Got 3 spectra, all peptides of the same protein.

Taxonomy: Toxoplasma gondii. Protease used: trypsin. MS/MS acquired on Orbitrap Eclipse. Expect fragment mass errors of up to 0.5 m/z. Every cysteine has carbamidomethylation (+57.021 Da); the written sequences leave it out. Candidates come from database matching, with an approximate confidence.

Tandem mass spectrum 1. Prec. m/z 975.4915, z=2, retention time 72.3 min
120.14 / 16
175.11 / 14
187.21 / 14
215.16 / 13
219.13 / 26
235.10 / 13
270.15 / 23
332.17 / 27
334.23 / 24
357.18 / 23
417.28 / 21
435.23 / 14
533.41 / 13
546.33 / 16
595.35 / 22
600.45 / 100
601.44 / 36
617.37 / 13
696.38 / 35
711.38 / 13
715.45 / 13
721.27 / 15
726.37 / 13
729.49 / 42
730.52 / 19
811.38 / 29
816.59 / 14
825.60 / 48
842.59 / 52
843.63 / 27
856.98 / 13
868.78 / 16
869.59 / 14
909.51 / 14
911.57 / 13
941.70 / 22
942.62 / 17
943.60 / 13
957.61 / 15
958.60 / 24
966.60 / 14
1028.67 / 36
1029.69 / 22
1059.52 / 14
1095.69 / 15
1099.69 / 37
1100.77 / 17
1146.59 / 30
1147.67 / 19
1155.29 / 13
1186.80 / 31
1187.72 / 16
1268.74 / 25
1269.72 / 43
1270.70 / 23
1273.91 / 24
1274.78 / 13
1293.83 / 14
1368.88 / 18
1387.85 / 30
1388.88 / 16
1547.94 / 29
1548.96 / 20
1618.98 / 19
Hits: {"FALACNSSASVIEPLQSR": "very high"}
Peak identities: y1 (175.11), b2 (219.13), b3 (332.17), y5 (600.45), y5 M+1 (601.44), y6 (729.49), y6 M+1 (730.52), y7-NH3 (825.60), y7 (842.59), y7 M+1 (843.63), y8 (941.70), y8 M+1 (942.62), precursor-H2O 2+ (966.60), y9 (1028.67), y9 M+1 (1029.69), y10 (1099.69), y10 M+1 (1100.77), y11 (1186.80), y11 M+1 (1187.72), y12 (1273.91), y12 M+1 (1274.78), y13 (1387.85), y13 M+1 (1388.88), y14 (1547.94), y14 M+1 (1548.96), y15 (1618.98)

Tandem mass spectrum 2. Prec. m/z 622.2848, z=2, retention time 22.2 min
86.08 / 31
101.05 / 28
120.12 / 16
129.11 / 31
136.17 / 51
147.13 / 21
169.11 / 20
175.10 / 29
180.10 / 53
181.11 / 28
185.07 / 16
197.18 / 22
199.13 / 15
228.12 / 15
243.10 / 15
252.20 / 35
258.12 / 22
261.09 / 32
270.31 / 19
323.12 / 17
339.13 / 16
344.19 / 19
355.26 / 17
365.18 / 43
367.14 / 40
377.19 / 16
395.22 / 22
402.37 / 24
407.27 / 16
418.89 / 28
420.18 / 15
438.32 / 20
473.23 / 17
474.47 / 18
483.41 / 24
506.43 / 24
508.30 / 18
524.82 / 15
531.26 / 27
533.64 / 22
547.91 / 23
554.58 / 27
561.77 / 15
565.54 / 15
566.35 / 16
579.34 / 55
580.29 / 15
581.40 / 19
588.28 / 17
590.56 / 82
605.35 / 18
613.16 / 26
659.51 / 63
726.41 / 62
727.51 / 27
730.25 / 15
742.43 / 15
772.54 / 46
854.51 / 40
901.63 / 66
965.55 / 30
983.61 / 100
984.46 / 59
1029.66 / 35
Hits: {"IM[Oxidation]EQFSDTTR": "very high"}
Peak identities: immonium F (120.12), y1 (175.10), b2-H2O (243.10), b2 (261.09), y3 (377.19), y5 (579.34), y5 M+1 (580.29), y6 (726.41), y6 M+1 (727.51), y7 (854.51), y8-H2O (965.55), y8 (983.61), y8 M+1 (984.46)

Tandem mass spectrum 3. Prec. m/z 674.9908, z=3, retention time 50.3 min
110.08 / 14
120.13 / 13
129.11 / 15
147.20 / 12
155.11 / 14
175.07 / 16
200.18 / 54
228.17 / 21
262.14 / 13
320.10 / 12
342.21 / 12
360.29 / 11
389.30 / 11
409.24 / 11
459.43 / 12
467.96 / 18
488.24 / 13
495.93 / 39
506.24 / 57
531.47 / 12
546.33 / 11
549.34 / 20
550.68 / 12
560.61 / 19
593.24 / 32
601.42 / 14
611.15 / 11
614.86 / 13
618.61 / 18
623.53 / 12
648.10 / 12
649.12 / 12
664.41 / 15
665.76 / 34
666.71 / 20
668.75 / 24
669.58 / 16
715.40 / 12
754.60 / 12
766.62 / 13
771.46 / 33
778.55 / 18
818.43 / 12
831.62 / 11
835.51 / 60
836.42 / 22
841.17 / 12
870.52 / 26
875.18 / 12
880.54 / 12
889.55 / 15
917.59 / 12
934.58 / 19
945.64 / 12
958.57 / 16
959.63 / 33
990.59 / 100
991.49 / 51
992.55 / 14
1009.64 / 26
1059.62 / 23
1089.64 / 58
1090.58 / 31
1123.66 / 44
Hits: {"YRPETLDDVVGNDQVM[Oxidation]R": "very high"}
Peak identities: a3 (389.30), y8 2+ (467.96), b8 2+ (495.93), b4 (546.33), y4 (549.34), b11 2+ or y11-H2O 2+ (623.53), y5 (664.41), y6 (778.55), y7-NH3 (818.43), y7 (835.51), y7 M+1 (836.42), y8 (934.58), b8 (990.59), b8 M+1 (991.49), b9 (1089.64), b9 M+1 (1090.58)

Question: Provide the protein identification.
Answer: Replication factor C subunit 4, putative (TGME49_210960, A0A125YWJ7).

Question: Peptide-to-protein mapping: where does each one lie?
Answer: YRPETLDDVVGNDQVMR (38-54), IMEQFSDTTR (153-162), FALACNSSASVIEPLQSR (163-180).

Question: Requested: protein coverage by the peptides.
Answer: Together they cover 45 out of 351 residues (13%).